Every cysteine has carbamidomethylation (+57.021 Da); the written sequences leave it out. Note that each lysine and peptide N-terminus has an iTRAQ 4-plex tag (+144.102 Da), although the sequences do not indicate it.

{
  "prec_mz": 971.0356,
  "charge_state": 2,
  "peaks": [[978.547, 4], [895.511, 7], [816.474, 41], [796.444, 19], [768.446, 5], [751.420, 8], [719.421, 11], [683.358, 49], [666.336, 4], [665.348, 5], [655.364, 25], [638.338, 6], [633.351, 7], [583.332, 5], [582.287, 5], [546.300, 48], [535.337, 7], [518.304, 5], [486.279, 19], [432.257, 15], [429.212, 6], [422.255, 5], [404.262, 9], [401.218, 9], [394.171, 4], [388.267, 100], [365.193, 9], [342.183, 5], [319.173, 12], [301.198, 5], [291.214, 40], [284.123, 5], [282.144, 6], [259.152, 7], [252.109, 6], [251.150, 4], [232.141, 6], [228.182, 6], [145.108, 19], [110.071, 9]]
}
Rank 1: SSINHLVTEPPSFPK [99%]
Elemental formula: C83[13C]6H141N21[15N]2O25
Monoisotopic mass: 1940.0611 Da
Matched intensity: 83%
Species: Mus musculus
Measured neutral mass: 1940.057 Da
Specificity: one end was not made by the enzyme
Order not fixed by the main ion series: T8-E9, P11-S12
Peak labels:
y2 388.267
b5 683.358
b4 546.300
y6 816.474
y1 291.214
a5 655.364
b6 796.444
whole tag 145.108
b3 432.257
b2 319.173
y5 719.421
a3 404.262
internal-INH 365.193
Imm-H 110.071
y3 535.337
b7 895.511
internal-PPS 282.144
internal-PPSF 429.212
internal-NH 252.109
b1 232.141
a6 768.446
b5-H2O 665.348
y3-NH3 518.304
b8-H2O 978.547
internal-HL 251.150
b5-NH3 666.336

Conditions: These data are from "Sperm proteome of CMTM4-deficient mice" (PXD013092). The sample was prepared from Mus musculus. Enzyme: trypsin. Instrument: Q Exactive.